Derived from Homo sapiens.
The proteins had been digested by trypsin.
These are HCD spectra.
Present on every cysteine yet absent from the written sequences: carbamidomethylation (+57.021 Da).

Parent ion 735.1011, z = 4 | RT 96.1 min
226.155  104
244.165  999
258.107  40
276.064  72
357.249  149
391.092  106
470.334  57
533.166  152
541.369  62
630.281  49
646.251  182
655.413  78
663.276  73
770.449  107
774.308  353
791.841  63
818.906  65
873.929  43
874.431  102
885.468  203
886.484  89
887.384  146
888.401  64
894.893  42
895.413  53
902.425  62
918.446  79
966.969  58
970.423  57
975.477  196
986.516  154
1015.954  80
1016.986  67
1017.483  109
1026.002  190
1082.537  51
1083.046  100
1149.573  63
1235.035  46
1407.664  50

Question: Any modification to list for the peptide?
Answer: None.

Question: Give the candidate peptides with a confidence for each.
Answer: AADCDLQITNAQTKEEYTDDNALIPK (0.99)

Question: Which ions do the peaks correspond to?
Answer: 244.165 is y2, 357.249 is y3, 470.334 is y4, 541.369 is y5, 655.413 is y6, 770.449 is y7, 885.468 is y8, 986.516 is y9, 1149.573 is y10, 1407.664 is y12, 818.906 is y14++, 918.446 is y16++, 975.477 is y17++, 1026.002 is y18++, 1082.537 is y19++, 258.107 is b3, 533.166 is b5, 646.251 is b6, 774.308 is b7, 887.384 is b8, 894.893 is b16++, 226.155 is y2-H2O, 873.929 is y15-H2O++, 874.431 is y15-NH3++, 966.969 is y17-NH3++, 1016.986 is y18-H2O++, 1017.483 is y18-NH3++, 970.423 is b9-H2O, 276.064 is internal DC, 391.092 is internal DCD, 1083.046 is y19++ iso1

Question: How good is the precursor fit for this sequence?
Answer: Taking 735.1000 as the calculated m/z, the error equals +1.5 ppm.